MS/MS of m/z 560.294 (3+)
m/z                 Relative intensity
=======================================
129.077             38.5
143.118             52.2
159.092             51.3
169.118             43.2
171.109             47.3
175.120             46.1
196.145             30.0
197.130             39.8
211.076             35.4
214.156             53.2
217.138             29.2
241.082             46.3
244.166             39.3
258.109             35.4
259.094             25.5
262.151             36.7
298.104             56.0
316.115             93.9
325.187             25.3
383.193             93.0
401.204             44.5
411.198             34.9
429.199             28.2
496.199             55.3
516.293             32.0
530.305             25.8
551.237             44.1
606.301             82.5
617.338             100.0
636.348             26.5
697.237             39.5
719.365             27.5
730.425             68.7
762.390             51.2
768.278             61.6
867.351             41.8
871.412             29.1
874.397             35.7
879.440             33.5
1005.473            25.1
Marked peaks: 175.12 y1 +R, 606.30 y5, 871.41 y7 +HQ, 719.37 y12^2, 214.16 a2
Hits: {"QIPLNLEHQPGYNR": "probable"}
PTMs: none
Elemental formula: C74H115N23O22
Monoisotopic mass: 1677.8587 Da
Bond coverage: 4 of 13
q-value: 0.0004
Protein's organism: Brucella abortus
Precursor neutral mass: 1677.860 Da
Residues the ladder does not order: Q1-I2, P3-E7, H8-Q9, P10-N13

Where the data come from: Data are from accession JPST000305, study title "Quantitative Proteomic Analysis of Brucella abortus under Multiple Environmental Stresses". The sample originates from Brucella abortus. Sample details: strain: 104-M; material: cells. Peptides were produced with trypsin as the protease. The mass spectrometer was Q Exactive.